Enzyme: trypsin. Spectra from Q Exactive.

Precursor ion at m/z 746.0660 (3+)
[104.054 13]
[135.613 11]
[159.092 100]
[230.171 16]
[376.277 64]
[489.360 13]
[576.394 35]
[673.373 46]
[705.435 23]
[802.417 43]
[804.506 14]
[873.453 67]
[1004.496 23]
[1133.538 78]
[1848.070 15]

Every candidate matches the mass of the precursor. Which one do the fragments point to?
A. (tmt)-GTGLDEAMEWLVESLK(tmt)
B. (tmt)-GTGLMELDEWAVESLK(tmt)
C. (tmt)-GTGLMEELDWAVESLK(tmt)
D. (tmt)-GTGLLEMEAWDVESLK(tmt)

Candidate A.

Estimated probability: 99%
Fragment annotation:
immonium M: 104.054
immonium W: 159.092
intact tag: 230.171
y1: 376.277
y2: 489.360
y3: 576.394
b5: 673.373
y4: 705.435
b6: 802.417
y5: 804.506
b7: 873.453
b8: 1004.496
b9: 1133.538